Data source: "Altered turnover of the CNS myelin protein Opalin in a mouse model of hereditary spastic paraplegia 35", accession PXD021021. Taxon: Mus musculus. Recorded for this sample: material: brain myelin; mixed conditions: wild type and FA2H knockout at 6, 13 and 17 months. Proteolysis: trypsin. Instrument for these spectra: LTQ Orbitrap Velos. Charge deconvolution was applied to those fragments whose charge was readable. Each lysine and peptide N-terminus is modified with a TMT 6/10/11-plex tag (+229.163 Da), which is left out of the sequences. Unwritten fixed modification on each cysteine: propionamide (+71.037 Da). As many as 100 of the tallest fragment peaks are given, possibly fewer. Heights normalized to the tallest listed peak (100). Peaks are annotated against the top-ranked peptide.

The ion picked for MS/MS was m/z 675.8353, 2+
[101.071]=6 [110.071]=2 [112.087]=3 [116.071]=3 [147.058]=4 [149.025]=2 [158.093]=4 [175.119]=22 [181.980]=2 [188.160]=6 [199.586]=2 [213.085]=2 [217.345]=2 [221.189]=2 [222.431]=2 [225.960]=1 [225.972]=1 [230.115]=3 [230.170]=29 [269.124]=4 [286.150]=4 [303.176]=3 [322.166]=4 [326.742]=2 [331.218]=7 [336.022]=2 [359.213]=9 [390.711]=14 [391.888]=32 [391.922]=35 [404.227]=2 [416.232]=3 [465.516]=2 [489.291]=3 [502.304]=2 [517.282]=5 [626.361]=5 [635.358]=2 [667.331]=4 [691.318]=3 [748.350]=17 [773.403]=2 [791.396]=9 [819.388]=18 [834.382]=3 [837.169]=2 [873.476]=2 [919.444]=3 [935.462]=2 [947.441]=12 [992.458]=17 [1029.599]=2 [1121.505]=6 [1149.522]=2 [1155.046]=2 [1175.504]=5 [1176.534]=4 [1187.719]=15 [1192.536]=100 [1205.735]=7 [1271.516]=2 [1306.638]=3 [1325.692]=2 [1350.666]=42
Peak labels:
imm Q: 101.07
imm R-17: 112.09
y1-17: 158.09
y1: 175.12
intact tag: 230.17
y2-17: 286.15
y2: 303.18
y6-17^2+: 322.17
a1: 331.22
b1: 359.21
y3: 404.23
b2: 416.23
a3: 489.29
b3: 517.28
p-17^2+: 667.33
b4: 691.32
b5: 748.35
a6: 791.40
b6: 819.39
y7: 834.38
b7: 947.44
y9: 992.46
b9: 1176.53
p: 1350.67
Top hit: EGTCGAQTQR
Certainty: 99%
Monoisotopic mass: 1349.6561 Da; Backbone bonds with an ion: 9 of 9; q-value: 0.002; Protein match: Midkine (Mdk, P12025); Protein positions: 55-64; Species: Mus musculus; Measured neutral mass: 1349.656 Da; Order not shown by the fragments: none